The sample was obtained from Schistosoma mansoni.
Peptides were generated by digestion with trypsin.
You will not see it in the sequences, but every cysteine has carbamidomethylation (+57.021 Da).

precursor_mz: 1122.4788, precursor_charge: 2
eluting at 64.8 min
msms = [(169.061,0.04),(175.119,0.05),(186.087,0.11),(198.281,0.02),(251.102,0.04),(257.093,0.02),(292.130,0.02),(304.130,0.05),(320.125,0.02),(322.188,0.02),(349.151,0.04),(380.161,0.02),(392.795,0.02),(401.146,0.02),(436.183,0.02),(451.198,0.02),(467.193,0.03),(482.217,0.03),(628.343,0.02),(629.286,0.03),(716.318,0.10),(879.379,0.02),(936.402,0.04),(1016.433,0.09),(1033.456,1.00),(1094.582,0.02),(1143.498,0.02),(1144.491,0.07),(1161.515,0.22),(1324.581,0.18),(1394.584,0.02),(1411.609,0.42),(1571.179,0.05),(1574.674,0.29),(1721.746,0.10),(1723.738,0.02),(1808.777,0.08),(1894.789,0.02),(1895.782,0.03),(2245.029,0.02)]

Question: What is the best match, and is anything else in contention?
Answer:
#1 GQYSSFYSYQPGYSFCFR - 0.99

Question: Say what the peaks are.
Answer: 169.061 [b2-17], 175.119 [y1], 186.087 [b2], 251.102 [int YS], 292.130 [int QY], 322.188 [y2], 349.151 [b3], 436.183 [b4], 482.217 [y3], 629.286 [y4], 716.318 [y5], 879.379 [y6], 936.402 [y7], 1016.433 [y8-17], 1033.456 [y8], 1143.498 [y9-18], 1144.491 [y9-17], 1161.515 [y9], 1324.581 [y10], 1394.584 [y11-17], 1411.609 [y11], 1574.674 [y12], 1721.746 [y13], 1808.777 [y14]